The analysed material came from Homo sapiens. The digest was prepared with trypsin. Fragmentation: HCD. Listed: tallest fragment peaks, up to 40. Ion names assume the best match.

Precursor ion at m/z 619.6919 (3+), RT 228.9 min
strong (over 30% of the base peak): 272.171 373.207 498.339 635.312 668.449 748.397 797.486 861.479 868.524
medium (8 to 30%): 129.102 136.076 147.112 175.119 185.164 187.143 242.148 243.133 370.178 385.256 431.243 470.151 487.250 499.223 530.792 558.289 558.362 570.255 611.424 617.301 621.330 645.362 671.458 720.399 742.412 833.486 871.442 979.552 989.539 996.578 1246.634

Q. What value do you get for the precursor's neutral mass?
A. First m/z − 1.00728, then × 3: 1856.054 Da.

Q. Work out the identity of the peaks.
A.
| m/z | ion |
|---|---|
| 175.119 | y1 |
| 272.171 | y2 |
| 385.256 | y3 |
| 498.339 | y4 |
| 611.424 | y5 |
| 668.449 | y6 |
| 797.486 | y7 |
| 868.524 | y8 |
| 996.578 | y9 |
| 635.312 | b5 |
| 748.397 | b6 |
| 861.479 | b7 |
| 431.243 | b7^2 |
| 989.539 | b8 |
| 530.792 | b9^2 |
| 1246.634 | b11 |
| 979.552 | y9-NH3 |
| 617.301 | b5-H2O |
| 720.399 | a6 |
| 833.486 | a7 |
| 242.148 | int(LQ) |
| 136.076 | imm. Y |

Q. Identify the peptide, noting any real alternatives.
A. REVYSILQAEGILLPR
Probability correct: 99%

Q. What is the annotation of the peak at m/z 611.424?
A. m/z 611.424 represents y5, namely the last 5 residues (ILLPR), charge 1+.

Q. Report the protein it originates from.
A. Inositol hexakisphosphate and diphosphoinositol-pentakisphosphate kinase 2 (PPIP5K2, O43314), residues 135 to 150.

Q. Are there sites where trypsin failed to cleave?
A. Missed sites: 1, after R1.

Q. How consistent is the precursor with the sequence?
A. Computed m/z 619.6913, giving +1.0 ppm error.